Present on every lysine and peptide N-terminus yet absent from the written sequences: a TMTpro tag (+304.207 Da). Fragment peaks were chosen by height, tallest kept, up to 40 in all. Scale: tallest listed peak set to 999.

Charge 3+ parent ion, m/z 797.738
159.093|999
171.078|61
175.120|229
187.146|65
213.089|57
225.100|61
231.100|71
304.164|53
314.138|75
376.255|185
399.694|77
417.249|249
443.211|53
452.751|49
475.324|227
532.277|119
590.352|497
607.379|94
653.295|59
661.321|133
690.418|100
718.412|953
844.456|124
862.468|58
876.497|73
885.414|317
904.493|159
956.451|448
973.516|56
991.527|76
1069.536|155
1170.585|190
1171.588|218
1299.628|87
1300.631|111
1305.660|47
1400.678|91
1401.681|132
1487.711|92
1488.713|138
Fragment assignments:
mz,ion
175.120,y1 +R
304.164,y2 +E
417.249,y3 +I
532.277,y4 +D
661.321,y5 +E
399.694,y6++ +H
885.414,y7 +S
443.211,y7++
956.451,y8 +A
1069.536,y9 +I
1170.585,y10 +T
1299.628,y11 +E
1400.678,y12 +T
1487.711,y13 +S
376.255,b1 +A
475.324,b2 +V
590.352,b3 +D
718.412,b4 +Q
904.493,b5 +W
991.527,b6 +S
973.516,b6-H2O
690.418,a4
876.497,a5
213.089,internal TE-H2O
225.100,internal SH
231.100,internal TE
159.093,imm(W)
1171.588,y10 isotope
1300.631,y11 isotope
1401.681,y12 isotope
1488.713,y13 isotope
What it could be:
1) AVDQWSTETIASHEDIER (confidence 0.99)
Intensity explained: 91% | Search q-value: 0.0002 | Organism: Mus musculus | Measured neutral mass: 2390.192 Da | Residues whose order the peaks leave open: none

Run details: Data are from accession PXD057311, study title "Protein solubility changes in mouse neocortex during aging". Species sampled: Mus musculus. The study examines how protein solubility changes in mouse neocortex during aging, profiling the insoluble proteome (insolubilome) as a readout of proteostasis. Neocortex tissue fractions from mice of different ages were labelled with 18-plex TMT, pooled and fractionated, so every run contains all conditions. Recorded for this sample: run type: fraction series; material: neocortex; fraction: basic pH fraction 42. enzyme=trypsin. Peptides were fragmented with HCD and the spectra were recorded on Orbitrap Exploris 480.